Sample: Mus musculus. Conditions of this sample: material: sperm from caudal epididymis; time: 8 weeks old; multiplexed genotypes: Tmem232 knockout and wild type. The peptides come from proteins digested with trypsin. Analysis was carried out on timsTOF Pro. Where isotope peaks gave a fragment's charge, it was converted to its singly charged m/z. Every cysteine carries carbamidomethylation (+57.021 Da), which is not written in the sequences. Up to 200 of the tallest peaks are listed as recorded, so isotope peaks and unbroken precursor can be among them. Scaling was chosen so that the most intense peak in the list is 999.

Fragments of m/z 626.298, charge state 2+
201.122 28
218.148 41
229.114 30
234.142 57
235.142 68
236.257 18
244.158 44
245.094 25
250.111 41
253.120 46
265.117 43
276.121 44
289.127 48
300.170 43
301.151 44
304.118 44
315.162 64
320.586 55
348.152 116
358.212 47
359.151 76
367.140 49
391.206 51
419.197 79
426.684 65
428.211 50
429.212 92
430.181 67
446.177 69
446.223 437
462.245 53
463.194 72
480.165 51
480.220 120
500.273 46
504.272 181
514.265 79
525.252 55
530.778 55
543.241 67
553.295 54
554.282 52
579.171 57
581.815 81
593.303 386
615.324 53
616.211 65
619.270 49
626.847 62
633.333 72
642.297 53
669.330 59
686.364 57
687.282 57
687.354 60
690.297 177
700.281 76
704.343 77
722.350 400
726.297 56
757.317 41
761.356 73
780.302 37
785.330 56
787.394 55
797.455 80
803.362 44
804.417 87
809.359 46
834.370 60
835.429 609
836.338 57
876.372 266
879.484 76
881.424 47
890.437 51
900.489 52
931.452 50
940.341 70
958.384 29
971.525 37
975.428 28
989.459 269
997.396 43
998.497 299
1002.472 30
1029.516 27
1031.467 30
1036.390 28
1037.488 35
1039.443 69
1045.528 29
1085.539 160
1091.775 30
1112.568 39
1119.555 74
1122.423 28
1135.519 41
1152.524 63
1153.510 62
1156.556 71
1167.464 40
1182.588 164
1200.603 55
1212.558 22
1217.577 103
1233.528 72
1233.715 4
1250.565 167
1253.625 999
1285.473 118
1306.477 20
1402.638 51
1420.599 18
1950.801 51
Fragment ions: y2 at 234.142; a2 at 235.142; b3-H2O at 358.212; y4-H2O at 428.211; y7-NH3^2 at 430.181; y4 at 446.223; y5-H2O at 543.241; y6 at 690.297; y7 at 876.372; y8 at 989.459; y9 at 1152.524
Call: VYLWEDPN[+0.9840]SK (prob. 95%)
Calculated monoisotopic mass: 1250.5819 Da; Intensity explained: 16%; Bonds covered: 6 of 9; Species: Mus musculus; Measured neutral mass: 1250.581 Da; Order taken from the database: E5-D6, P7-N8, S9-K10